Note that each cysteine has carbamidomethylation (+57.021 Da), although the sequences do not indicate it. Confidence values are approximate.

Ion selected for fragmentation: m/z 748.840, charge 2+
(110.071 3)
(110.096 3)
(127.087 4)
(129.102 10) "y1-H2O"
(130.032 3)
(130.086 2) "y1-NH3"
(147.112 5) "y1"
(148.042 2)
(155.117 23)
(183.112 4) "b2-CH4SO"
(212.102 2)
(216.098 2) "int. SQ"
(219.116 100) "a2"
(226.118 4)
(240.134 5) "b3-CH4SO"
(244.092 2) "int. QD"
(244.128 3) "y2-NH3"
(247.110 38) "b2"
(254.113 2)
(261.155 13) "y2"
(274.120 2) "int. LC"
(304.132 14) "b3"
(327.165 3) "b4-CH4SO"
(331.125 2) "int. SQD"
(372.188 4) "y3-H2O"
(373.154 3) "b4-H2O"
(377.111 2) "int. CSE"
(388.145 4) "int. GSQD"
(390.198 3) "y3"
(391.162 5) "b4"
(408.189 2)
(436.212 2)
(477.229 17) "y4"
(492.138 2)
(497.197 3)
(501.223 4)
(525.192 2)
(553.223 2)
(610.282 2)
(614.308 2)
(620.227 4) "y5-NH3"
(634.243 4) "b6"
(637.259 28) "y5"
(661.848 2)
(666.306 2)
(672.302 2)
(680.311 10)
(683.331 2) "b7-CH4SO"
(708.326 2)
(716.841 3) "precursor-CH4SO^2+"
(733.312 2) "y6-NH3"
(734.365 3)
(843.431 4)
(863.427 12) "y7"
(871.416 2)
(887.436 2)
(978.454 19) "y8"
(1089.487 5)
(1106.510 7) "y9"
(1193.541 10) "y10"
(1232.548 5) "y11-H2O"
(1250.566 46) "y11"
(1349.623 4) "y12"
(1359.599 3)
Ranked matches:
1) M(ox)VGSQDILCSENK	99%
Chemical formula: C59H101N17O24S2
Calculated monoisotopic mass: 1495.6647 Da
Bonds covered: 11 of 12

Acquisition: Taxon: Homo sapiens. Recorded for this sample: strain: MCF7; material: exosomes. The mass spectrometer was Q Exactive.